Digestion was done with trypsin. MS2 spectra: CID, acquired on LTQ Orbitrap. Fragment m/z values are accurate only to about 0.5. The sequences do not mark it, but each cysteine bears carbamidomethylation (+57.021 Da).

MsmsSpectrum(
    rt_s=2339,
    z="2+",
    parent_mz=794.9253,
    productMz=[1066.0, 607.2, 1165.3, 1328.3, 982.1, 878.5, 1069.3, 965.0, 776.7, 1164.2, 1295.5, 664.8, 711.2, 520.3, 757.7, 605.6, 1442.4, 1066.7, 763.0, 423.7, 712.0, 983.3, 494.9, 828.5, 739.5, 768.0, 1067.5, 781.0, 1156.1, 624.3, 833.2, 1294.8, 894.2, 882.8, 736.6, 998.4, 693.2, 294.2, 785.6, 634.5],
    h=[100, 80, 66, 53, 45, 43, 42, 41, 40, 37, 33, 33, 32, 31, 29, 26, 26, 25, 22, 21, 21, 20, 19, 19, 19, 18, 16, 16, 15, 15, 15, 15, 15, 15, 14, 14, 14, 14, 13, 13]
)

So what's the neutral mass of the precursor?
The value is 1587.836 Da, the product of (m/z − 1.00728) and 2.

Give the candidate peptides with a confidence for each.
LFYVTSGDVSLIM(ox)K - 99%

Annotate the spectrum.
607.2  y5
1165.3  y11
1328.3  y12
982.1  b9
878.5  y8
1069.3  b10
965.0  y9
1295.5  b12
664.8  y12²⁺
711.2  b6
520.3  y4
1442.4  b13
983.3  b9 iso1
494.9  a4
768.0  b7
624.3  b5
693.2  b6-H2O
294.2  y2
785.6  precursor-H2O²⁺

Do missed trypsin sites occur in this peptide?
No site was missed.

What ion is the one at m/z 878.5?
It is y8 at m/z 878.5: the last 8 residues (GDVSLIMK), charge 1+.